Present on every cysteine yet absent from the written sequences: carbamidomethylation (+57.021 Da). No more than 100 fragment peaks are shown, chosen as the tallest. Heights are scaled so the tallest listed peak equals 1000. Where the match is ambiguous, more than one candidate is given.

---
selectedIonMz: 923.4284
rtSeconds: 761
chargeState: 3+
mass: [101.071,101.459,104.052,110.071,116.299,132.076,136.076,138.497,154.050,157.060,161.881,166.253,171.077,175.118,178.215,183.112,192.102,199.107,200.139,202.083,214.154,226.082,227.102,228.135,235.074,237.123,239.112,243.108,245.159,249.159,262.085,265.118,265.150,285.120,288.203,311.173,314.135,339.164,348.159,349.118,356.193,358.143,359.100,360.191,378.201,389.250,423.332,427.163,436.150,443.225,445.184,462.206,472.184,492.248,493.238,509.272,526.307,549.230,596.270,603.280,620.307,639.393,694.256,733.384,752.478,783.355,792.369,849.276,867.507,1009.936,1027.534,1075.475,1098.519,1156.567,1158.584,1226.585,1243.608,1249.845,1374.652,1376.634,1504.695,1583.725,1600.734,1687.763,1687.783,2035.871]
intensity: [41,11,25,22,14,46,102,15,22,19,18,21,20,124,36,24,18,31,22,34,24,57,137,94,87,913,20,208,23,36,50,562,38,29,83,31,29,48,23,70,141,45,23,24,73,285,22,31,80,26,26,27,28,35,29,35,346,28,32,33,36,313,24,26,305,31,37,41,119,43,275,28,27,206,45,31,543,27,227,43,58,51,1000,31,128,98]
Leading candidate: TYINQLSM(ox)NSPEMSECDILHTLR, probability 99%
Elemental formula: C115H186N32O41S3; Monoisotopic mass: 2767.2615 Da; Error: +0.7 ppm; Share of listed intensity explained: 86%; Cleavages seen: 18 of 22; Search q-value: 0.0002
Peak annotations: 1600.734 -> y13, 237.123 -> a2, 265.118 -> b2, 1243.608 -> y10, 526.307 -> y4, 639.393 -> y5, 752.478 -> y6, 389.250 -> y3, 1027.534 -> y8, 1374.652 -> y11, 243.108 -> int NQ, 1156.567 -> y9, 356.193 -> int INQ, 227.102 -> int PE, 1687.783 -> y14, 175.118 -> y1, 867.507 -> y7, 136.076 -> imm Y, 2035.871 -> y17, 228.135 -> int IN, 235.074 -> int SM(ox), 288.203 -> y2, 436.150 -> int SM(ox)NS, 378.201 -> b3, 349.118 -> int SM(ox)N, 1583.725 -> y13-NH3, 262.085 -> int M(ox)N, 358.143 -> int PEM, 1376.634 -> b12-H2O, 1009.936 -> y17-NH3^2+, 101.071 -> imm Q, 792.369 -> y13-NH3^2+, 620.307 -> b5, 492.248 -> b4, 202.083 -> int NS, 603.280 -> b5-NH3, 1226.585 -> y10-NH3, 199.107 -> int PE-CO, 314.135 -> int SPE, 443.225 -> int NQLS, 733.384 -> b6, 104.052 -> imm M, 360.191 -> b3-H2O, 348.159 -> int LSM(ox), 200.139 -> int IN-CO, 110.071 -> imm H, 239.112 -> int HT

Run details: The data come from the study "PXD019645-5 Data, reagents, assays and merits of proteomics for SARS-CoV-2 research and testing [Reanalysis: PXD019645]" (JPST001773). Enzyme used for proteolysis: trypsin. The instrument used was Orbitrap Fusion Lumos.